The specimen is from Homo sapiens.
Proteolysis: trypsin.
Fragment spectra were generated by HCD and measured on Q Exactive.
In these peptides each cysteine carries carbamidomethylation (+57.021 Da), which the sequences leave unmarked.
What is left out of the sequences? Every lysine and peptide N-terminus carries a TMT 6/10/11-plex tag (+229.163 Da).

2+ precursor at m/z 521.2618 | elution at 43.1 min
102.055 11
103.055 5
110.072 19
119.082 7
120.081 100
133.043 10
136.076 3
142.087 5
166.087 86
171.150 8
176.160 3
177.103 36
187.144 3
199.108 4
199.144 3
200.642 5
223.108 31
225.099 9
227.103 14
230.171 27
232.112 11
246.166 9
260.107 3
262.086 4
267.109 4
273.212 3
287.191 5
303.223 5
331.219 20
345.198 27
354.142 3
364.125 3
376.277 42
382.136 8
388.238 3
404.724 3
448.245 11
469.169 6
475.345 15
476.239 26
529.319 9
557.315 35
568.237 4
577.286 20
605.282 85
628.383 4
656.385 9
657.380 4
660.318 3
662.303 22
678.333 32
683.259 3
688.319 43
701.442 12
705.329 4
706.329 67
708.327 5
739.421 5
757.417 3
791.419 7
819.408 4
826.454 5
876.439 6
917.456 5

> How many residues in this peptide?
Residues: 7.

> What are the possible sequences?
DMETIGF 0.98

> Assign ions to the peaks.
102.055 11 imm(E)
103.055 5 none
110.072 19 none
119.082 7 none
120.081 100 imm(F)
133.043 10 none
136.076 3 none
142.087 5 none
166.087 86 y_1
171.150 8 none
176.160 3 none
177.103 36 none
187.144 3 none
199.108 4 none
199.144 3 none
200.642 5 none
223.108 31 y_2
225.099 9 none
227.103 14 none
230.171 27 whole tag
232.112 11 none
246.166 9 none
260.107 3 none
262.086 4 none
267.109 4 none
273.212 3 none
287.191 5 none
303.223 5 none
331.219 20 none
345.198 27 b_1
354.142 3 none
364.125 3 none
376.277 42 none
382.136 8 none
388.238 3 none
404.724 3 none
448.245 11 a_2
469.169 6 none
475.345 15 none
476.239 26 b_2
529.319 9 none
557.315 35 none
568.237 4 none
577.286 20 a_3
605.282 85 b_3
628.383 4 none
656.385 9 none
657.380 4 none
660.318 3 none
662.303 22 none
678.333 32 a_4
683.259 3 none
688.319 43 b_4-H2O
701.442 12 none
705.329 4 none
706.329 67 b_4
708.327 5 none
739.421 5 none
757.417 3 none
791.419 7 a_5
819.408 4 b_5
826.454 5 none
876.439 6 b_6
917.456 5 none

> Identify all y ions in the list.
y1 and y2.